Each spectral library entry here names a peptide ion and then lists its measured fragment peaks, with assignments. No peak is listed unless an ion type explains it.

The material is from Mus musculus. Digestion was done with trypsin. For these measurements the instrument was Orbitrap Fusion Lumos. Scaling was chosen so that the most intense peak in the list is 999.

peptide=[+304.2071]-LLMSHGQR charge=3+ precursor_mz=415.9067
110.071 648 imm H
112.087 34 imm R-NH3
158.092 70 y1-NH3
167.092 36 internal HG-CO
175.119 347 y1
186.087 82 internal GQ
195.087 101 internal HG
197.103 49 internal SH-CO
225.098 175 internal SH
249.132 164 y4^2
282.119 48 internal SHG
305.214 478 tag ion
360.198 387 y3
390.303 319 a1
418.298 999 b1
480.231 65 y4-NH3
497.257 213 y4
503.387 50 a2
531.382 397 b2
566.278 43 y5-H2O
567.263 49 y5-NH3
584.289 266 y5
662.422 75 b3
697.319 27 y6-H2O
715.329 156 y6
828.413 151 y7
Match confidence: almost certain